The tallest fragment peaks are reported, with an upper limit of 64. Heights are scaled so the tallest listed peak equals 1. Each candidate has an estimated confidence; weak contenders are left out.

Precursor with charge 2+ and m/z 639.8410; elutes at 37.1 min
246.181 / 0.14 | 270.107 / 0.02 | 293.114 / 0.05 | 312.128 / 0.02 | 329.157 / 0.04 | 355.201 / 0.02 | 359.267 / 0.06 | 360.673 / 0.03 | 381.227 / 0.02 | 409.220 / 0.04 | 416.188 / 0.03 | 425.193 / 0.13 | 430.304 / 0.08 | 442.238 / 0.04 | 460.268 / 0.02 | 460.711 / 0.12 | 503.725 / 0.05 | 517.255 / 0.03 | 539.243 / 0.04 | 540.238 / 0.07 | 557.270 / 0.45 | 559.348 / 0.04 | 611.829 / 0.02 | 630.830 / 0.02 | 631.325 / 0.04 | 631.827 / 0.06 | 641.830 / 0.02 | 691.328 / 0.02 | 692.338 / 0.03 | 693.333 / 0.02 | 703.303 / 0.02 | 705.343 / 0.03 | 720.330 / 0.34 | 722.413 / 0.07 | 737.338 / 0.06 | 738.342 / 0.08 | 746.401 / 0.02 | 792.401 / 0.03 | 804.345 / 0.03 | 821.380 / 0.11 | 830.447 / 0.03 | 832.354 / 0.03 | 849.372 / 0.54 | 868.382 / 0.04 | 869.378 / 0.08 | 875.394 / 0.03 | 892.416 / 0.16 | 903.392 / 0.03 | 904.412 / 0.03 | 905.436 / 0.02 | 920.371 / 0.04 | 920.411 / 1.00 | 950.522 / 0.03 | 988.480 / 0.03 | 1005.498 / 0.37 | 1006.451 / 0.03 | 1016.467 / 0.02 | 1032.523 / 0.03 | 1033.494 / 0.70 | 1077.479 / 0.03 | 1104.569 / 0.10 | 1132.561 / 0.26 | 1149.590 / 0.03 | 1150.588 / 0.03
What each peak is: 246.181 y2, 293.114 int YE, 312.128 b3-NH3, 329.157 b3, 359.267 y3, 360.673 b6^2+, 416.188 b7-H2O^2+, 425.193 b7^2+, 430.304 y4, 442.238 b4, 460.711 b8^2+, 517.255 b9^2+, 540.238 b5-NH3, 557.270 b5, 559.348 y5, 630.830 parent-H2O^2+, 631.325 parent-NH3^2+, 692.338 a6, 703.303 b6-NH3, 720.330 b6, 722.413 y6, 821.380 a7, 832.354 b7-NH3, 849.372 b7, 892.416 a8, 903.392 b8-NH3, 920.411 b8, 950.522 y8, 1005.498 a9, 1016.467 b9-NH3, 1033.494 b9, 1104.569 y10-H2O, 1132.561 b10
Best hit: RGDIDYEAIVK
Confidence: 0.99
Alternative assignments: -
PTMs: none | Molecular formula: C56H91N15O19 | Calculated monoisotopic mass: 1277.6616 Da | Precursor mass error: +4.6 ppm | Backbone bonds with an ion: 8 of 10 | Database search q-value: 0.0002 | Observed mass: 1277.667 Da | Order not shown by the fragments: R1-D3

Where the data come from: organism=Adineta vaga. Recorded for this sample: material: whole animal soluble protein extract. Digestion enzyme: trypsin. Instrument used: timsTOF Pro.